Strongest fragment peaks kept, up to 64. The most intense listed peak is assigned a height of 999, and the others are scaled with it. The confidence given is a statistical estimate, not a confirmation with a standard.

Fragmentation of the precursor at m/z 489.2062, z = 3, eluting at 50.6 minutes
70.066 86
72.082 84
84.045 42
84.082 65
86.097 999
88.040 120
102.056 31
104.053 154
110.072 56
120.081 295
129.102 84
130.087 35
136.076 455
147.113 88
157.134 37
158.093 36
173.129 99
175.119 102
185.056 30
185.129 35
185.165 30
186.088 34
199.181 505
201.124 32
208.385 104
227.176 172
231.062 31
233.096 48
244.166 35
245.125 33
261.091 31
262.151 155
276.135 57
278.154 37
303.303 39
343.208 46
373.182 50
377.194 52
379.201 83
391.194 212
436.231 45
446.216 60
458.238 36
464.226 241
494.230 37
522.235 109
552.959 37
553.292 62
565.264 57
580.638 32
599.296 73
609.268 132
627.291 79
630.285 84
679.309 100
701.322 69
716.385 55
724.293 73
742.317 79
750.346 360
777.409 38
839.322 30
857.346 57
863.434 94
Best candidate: RGYSYDDSMESR [firm, 99%]
Monoisotopic mass: 1464.5940 Da | Share of listed intensity explained: 36% | Cleavages seen: 9 of 11 | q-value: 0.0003 | Order taken from the database: R1-Y3
What each peak is: Imm-E-18 84.045; Imm-D 88.040; Imm-E 102.056; Imm-M 104.053; Imm-Y 136.076; y1-17 158.093; y1 175.119; y2-17 245.125; y2 262.151; y3-18 373.182; b3 377.194; y3 391.194; a4 436.231; b4-18 446.216; b4 464.226; y4 522.235; a5 599.296; y5 609.268; b5 627.291; y6 724.293; b6 742.317; y7 839.322; b7 857.346

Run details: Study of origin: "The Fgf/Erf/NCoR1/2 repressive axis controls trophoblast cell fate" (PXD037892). The biological material was derived from Mus musculus. Sample details: strain: TSGFP trophoblast stem cell line; material: trophoblast stem cells; genotype: Tbl1x-3xFlag overexpression; treatment: PD0325901; dose: 3 µM; extract: anti-FLAG co-immunoprecipitation of nuclear extract, on-bead digest; method: Q Exactive HF. Protease: trypsin. The peptide ions were fragmented by HCD.